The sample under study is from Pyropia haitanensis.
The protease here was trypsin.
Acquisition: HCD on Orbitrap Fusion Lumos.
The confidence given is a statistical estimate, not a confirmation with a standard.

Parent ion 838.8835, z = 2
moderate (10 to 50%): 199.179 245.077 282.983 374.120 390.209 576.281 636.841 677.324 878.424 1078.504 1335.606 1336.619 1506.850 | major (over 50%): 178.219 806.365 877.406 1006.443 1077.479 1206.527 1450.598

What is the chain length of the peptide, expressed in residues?
A total of 16 residues.

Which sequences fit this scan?
1. LLDEEAEAETGESGAR, almost certain

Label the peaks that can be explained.
y4+ = 390.209 | y6+ = 576.281 | y7+ = 677.324 | y8+ = 806.365 | y9+ = 877.406 | y10+ = 1006.443 | y11+ = 1077.479 | y12+ = 1206.527 | y14+ = 1450.598 | a2+ = 199.179 | internal DE = 245.077 | internal DEE = 374.120

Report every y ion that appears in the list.
y4, y6, y7, y8, y9, y10, y11, y12 and y14.

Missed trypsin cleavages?
Missed sites: 0.